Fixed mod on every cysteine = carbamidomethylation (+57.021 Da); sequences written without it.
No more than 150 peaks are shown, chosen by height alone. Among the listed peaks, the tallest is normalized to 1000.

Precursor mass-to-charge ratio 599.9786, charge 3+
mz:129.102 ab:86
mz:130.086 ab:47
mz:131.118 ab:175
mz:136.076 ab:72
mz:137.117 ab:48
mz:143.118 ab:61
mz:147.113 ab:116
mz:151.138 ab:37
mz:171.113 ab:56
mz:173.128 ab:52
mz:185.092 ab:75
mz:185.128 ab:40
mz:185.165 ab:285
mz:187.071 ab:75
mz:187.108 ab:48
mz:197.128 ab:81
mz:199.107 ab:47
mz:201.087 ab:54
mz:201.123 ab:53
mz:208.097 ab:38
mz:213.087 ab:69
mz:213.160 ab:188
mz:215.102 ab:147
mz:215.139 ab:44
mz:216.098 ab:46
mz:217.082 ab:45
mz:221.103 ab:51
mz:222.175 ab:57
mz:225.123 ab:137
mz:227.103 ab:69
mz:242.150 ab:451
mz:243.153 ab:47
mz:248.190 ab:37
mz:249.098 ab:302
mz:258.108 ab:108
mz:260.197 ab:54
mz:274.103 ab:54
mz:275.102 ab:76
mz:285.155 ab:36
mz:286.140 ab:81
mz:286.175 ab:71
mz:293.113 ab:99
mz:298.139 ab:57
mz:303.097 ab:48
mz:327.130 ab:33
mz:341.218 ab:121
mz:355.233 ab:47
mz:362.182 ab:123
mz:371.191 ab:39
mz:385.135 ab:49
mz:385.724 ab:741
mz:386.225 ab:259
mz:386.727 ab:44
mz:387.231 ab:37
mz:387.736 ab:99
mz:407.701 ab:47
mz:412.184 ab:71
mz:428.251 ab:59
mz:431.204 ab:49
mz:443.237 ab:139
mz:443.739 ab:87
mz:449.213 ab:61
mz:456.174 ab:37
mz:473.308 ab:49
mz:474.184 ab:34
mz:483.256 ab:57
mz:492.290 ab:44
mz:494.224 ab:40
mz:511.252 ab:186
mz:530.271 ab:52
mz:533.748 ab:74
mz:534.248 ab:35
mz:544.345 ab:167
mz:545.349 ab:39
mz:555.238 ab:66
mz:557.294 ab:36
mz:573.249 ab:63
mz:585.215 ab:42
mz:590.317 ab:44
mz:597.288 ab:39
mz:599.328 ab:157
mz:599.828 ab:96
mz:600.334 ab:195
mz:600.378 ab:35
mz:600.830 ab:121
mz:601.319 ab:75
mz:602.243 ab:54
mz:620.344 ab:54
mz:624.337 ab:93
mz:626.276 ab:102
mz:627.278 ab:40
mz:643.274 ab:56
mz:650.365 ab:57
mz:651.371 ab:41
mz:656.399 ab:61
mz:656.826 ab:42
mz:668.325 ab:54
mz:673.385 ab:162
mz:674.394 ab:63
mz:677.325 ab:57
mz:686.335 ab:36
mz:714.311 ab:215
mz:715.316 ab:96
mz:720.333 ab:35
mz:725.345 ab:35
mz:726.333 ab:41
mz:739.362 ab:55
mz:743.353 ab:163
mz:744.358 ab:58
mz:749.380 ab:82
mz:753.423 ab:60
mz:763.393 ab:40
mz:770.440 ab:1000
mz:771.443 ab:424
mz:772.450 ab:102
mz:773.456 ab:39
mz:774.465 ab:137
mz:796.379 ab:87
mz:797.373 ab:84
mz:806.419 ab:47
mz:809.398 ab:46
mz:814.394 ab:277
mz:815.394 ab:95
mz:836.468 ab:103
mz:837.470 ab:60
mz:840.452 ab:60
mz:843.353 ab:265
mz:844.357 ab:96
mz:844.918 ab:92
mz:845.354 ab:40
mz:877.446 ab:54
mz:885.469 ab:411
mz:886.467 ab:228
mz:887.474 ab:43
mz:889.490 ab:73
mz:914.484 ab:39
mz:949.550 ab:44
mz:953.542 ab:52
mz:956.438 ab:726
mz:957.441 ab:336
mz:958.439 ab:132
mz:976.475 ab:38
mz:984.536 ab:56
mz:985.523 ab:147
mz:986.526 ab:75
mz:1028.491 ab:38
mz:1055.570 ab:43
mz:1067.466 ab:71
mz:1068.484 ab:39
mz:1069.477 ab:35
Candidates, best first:
#1 VLQSEGEAVDPEANVIK	secure
Mods: none
Molecular formula: C77H128N20O29
Species: Homo sapiens
Measured neutral mass: 1796.914 Da
Stretches of unproven order: V1-L2, G6-E7, N14-V15
Matched peaks: y1 = 147.113, y2 = 260.197, y4 = 473.308, y5 = 544.345, y6 = 673.385, y7 = 770.440, y7^2 = 385.724, y8 = 885.469, y8^2 = 443.237, y9 = 984.536, y10 = 1055.570, b2 = 213.160, b3 = 341.218, b4 = 428.251, b5 = 557.294, b7 = 743.353, b8 = 814.394, b10 = 1028.491, y1-H2O = 129.102, y1-NH3 = 130.086, y13-NH3^2 = 677.325, b6-NH3 = 597.288, b7-H2O = 725.345, b7-NH3 = 726.333, b8-H2O = 796.379, a2 = 185.165, internal GEA = 258.108, internal SEG = 274.103, internal ANV = 285.155, internal AVD = 286.140, internal PEA = 298.139, internal PEAN = 412.184, internal PEANV = 511.252, internal PEANVI = 624.337, y7^2 13C = 386.225, y7^2 13C2 = 386.727, y7^2 13C3 = 387.231, y8^2 13C = 443.739, y5 13C = 545.349, y6 13C = 674.394, b7 13C = 744.358, y7 13C = 771.443, y7 13C2 = 772.450, y7 13C3 = 773.456, b8 13C = 815.394, y8 13C = 886.467, y8 13C2 = 887.474

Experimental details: The sample derives from Homo sapiens. The study maps TNF-alpha signaling in A549 human lung carcinoma cells using SILAC-based quantitative proteomics: a phosphoproteome time course, ubiquitin remnant (diGly) profiling after 5 and 15 min TNF-alpha, and temporal pull-downs of the FLAG-TNF receptor signaling complex. A further SILAC pull-down compares the complex after SPATA2 knockdown with control siRNA. Each run holds a mix of SILAC-labelled conditions. Sample conditions: strain: A549; material: cells; treatment: TNF-alpha; extract: FLAG-TNF receptor complex pull-down, in-gel digestion; method: SILAC labelling; fraction: 1. The peptides come from proteins digested with trypsin. Peptides were fragmented with HCD.